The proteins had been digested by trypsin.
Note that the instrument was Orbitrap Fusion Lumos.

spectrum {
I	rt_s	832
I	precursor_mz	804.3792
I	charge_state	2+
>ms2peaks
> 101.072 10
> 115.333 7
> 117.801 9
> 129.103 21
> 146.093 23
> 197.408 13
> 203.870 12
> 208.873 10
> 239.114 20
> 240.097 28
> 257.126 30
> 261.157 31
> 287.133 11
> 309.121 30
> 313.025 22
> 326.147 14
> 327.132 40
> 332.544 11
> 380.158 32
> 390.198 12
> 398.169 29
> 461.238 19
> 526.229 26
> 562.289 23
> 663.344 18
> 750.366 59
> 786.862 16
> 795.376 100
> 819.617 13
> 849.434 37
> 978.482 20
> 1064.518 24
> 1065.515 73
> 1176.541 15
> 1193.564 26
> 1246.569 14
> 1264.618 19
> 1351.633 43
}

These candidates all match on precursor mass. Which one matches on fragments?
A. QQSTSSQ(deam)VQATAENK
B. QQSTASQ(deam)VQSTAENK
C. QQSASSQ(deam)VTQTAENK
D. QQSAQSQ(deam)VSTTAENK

Option D. Ion matches (b and y): 7 for A, 7 for B, 8 for C and 12 for D.

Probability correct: 0.99
Fragment ions:
m/z 261.157: y2
m/z 390.198: y3
m/z 461.238: y4
m/z 562.289: y5
m/z 750.366: y7
m/z 849.434: y8
m/z 978.482: y9
m/z 1065.515: y10
m/z 1193.564: y11
m/z 1264.618: y12
m/z 1351.633: y13
m/z 257.126: b2
m/z 129.103: y1-H2O
m/z 1176.541: y11-NH3
m/z 239.114: b2-H2O
m/z 240.097: b2-NH3
m/z 326.147: b3-H2O
m/z 327.132: b3-NH3
m/z 398.169: b4-NH3
m/z 526.229: b5-NH3
m/z 101.072: a1
m/z 795.376: prec-H2O 2+